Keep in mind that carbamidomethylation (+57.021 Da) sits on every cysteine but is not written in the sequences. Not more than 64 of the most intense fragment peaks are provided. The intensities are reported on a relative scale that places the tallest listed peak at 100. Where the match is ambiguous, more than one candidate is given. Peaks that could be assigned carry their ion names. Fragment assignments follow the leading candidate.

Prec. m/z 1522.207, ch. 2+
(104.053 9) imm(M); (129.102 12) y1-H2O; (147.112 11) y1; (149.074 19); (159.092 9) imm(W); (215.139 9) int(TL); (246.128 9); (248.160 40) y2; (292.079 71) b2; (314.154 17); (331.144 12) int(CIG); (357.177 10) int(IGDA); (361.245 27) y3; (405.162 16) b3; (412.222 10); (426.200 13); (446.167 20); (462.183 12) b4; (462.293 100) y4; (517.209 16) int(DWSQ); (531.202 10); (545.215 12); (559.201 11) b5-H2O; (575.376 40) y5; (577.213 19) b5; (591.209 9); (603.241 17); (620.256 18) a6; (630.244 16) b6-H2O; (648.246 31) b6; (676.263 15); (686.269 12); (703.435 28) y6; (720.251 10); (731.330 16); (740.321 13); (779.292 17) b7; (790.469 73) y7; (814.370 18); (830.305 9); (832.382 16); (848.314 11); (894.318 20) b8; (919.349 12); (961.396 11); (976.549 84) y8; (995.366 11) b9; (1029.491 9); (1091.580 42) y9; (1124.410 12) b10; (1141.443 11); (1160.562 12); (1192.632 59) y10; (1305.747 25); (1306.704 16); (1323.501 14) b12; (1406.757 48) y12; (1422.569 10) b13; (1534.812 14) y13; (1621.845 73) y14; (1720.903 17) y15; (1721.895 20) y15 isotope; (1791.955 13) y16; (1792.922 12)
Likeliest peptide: MCIGDAMDTEQAVSQTLTDWSQITLTK - almost certain, 99%
Elemental formula: C127H207N33O47S3 | Monoisotopic mass: 3042.3984 Da | Bonds covered: 24 of 26

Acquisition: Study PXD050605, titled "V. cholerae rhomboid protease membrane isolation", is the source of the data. The biological source of the sample is Vibrio cholerae O1 biovar El Tor str. N16961. Membrane fractions of Vibrio cholerae wild type, a glpG deletion mutant and an rssP insertion mutant were compared by label-free proteomics. The aim was to find proteins that need the rhomboid proteases GlpG or RssP for membrane localization. Conditions of this sample: strain: N16961; material: membrane fraction; fraction: gel band 10. The enzyme used for digestion was trypsin. The instrument in this experiment was Orbitrap Fusion Lumos.